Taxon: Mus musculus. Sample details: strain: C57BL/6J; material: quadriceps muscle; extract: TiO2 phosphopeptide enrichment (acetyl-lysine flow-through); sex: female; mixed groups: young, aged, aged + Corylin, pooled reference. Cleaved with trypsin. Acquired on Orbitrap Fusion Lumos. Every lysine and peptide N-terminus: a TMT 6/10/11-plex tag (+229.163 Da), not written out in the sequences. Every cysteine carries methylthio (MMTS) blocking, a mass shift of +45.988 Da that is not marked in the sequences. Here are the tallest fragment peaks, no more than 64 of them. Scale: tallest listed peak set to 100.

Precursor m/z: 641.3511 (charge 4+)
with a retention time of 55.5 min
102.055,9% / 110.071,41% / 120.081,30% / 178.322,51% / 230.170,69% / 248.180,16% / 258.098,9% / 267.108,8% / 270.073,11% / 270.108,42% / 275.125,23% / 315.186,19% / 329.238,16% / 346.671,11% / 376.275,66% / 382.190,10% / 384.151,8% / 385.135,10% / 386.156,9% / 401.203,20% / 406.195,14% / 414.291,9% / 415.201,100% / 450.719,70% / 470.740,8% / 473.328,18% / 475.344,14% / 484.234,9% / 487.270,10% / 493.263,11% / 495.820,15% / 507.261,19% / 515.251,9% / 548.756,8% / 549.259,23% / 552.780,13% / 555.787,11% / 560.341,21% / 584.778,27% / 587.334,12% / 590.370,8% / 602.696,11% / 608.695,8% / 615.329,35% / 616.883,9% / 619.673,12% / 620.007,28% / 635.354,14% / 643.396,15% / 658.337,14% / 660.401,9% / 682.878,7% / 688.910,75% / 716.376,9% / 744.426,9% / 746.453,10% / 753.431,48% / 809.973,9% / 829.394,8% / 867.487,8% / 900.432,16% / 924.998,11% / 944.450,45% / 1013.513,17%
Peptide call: EQQVDDLEGSLEQEKK, 99%
Mods: only the fixed ones | Backbone bonds with an ion: 12 of 15 | Peptide ends: one end was not made by the enzyme | Residues the ladder does not order: E1-Q2, Q13-K15
Peak labels:
- imm. E, 102.055
- intact tag, 230.170
- y(1), 376.275
- b(2), 487.270
- y(4)²⁺, 495.820
- y(5)²⁺, 560.341
- a(3), 587.334
- b(3), 615.329
- y(6)²⁺, 616.883
- y(7)²⁺, 660.401
- y(8)²⁺, 688.910
- y(9)-H2O²⁺, 744.426
- y(9)²⁺, 753.431
- y(10)²⁺, 809.973
- y(11)²⁺, 867.487
- y(12)²⁺, 924.998
- b(6), 944.450